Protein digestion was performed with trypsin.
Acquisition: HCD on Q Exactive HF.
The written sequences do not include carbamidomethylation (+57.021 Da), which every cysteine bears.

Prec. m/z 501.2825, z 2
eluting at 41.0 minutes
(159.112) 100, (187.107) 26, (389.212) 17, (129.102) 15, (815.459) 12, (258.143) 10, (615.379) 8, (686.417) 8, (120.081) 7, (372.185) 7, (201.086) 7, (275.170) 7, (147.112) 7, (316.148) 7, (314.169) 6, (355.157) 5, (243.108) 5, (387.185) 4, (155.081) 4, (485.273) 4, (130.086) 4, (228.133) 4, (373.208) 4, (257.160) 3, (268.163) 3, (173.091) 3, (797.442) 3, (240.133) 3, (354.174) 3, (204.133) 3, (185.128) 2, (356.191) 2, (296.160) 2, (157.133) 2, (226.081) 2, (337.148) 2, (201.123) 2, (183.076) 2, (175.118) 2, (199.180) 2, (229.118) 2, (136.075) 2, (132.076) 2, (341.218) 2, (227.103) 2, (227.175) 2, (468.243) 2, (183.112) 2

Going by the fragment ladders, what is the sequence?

Neutral mass 1000.550 Da (precursor m/z 501.2825, 2+).

y-ion ladder, read starting at the C-terminus, from H2O plus a proton (19.018):
y1 147.112: +128.094 = K
y2 275.170: +128.058 = Q
y3 389.212: +114.042 = N
y5 615.379: +226.167 = maybe L/I + L/I
y6 686.417: +71.038 = A
y7 815.459: +129.042 = E
What remains between the final y ion and the whole peptide (MH+)? 186.10 = a gap consistent with W, or S + V

b series, read from the N-terminus, starting from a proton (1.007):
b2 187.107: +186.100 = a gap consistent with S + V
b3 316.148: +129.041 = E
b4 387.185: +71.037 = A

The steps fix <gap 186.100>EA<gap 226.167>NQK, where a mass stands for residues that they leave open.

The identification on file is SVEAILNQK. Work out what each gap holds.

186.100: SV, 186.100 by calculation
226.167: IL, 226.168 by calculation
Calculated mass 1000.555 Da; observed 1000.550 Da.

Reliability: 0.99
Ion assignments:
y1-H2O+: 129.102
y1-NH3+: 130.086
y1+: 147.112
internal AI-CO: 157.133
a2+: 159.112
internal EA-CO: 173.091
internal EA-H2O: 183.076
internal AI: 185.128
b2+: 187.107
internal IL-CO: 199.180
internal EA: 201.086
internal VE-CO: 201.123
internal IL: 227.175
internal LN: 228.133
internal VE: 229.118
internal NQ: 243.108
y2-H2O+: 257.160
y2-NH3+: 258.143
y2+: 275.170
internal EAI-H2O: 296.160
internal EAI: 314.169
b3+: 316.148
internal ILN: 341.218
internal LNQ: 356.191
y3-NH3+: 372.185
b4+: 387.185
y3+: 389.212
y4-NH3+: 485.273
y5+: 615.379
y6+: 686.417
y7-H2O+: 797.442
y7+: 815.459